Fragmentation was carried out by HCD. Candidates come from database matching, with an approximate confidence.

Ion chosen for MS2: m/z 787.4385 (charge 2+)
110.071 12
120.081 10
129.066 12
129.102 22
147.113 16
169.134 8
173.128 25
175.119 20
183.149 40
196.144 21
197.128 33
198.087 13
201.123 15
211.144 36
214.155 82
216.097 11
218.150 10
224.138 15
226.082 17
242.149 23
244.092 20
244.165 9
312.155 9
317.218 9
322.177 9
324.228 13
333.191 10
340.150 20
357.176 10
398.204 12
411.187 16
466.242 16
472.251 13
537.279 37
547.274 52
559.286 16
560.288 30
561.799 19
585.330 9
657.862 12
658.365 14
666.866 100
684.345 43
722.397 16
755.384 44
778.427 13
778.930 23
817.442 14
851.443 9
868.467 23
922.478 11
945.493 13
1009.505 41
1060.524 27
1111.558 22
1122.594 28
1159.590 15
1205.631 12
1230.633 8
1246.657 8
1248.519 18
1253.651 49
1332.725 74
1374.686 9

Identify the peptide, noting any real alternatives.
QIPIISAEHLTSHK
Confidence: near certain
Not ruled out: none found

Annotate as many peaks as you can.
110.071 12 immonium H
120.081 10 unknown
129.066 12 unknown
129.102 22 y1-H2O
147.113 16 y1
169.134 8 unknown
173.128 25 unknown
175.119 20 unknown
183.149 40 unknown
196.144 21 unknown
197.128 33 unknown
198.087 13 unknown
201.123 15 unknown
211.144 36 unknown
214.155 82 a2
216.097 11 unknown
218.150 10 unknown
224.138 15 b2-H2O
226.082 17 unknown
242.149 23 b2
244.092 20 unknown
244.165 9 unknown
312.155 9 unknown
317.218 9 unknown
322.177 9 b3-NH3
324.228 13 IPI internal
333.191 10 unknown
340.150 20 unknown
357.176 10 unknown
398.204 12 unknown
411.187 16 unknown
466.242 16 unknown
472.251 13 y4
537.279 37 unknown
547.274 52 unknown
559.286 16 unknown
560.288 30 unknown
561.799 19 y10 2+
585.330 9 y5
657.862 12 y12-H2O 2+
658.365 14 y12-H2O 2+ 13C
666.866 100 y12 2+
684.345 43 unknown
722.397 16 y6
755.384 44 unknown
778.427 13 parent-H2O 2+
778.930 23 parent-NH3 2+
817.442 14 unknown
851.443 9 y7
868.467 23 unknown
922.478 11 y8
945.493 13 unknown
1009.505 41 y9
1060.524 27 unknown
1111.558 22 unknown
1122.594 28 y10
1159.590 15 unknown
1205.631 12 unknown
1230.633 8 unknown
1246.657 8 unknown
1248.519 18 unknown
1253.651 49 unknown
1332.725 74 y12
1374.686 9 unknown
Apparently also in the isolation window: SIGSAVDQGNESIVAK/2 at m/z 787.91, with b2 201.123, y2 218.150, y3 317.218, y8 817.442, y9 945.493, y10 1060.524, y11 1159.590, y12 1230.633, y14 1374.686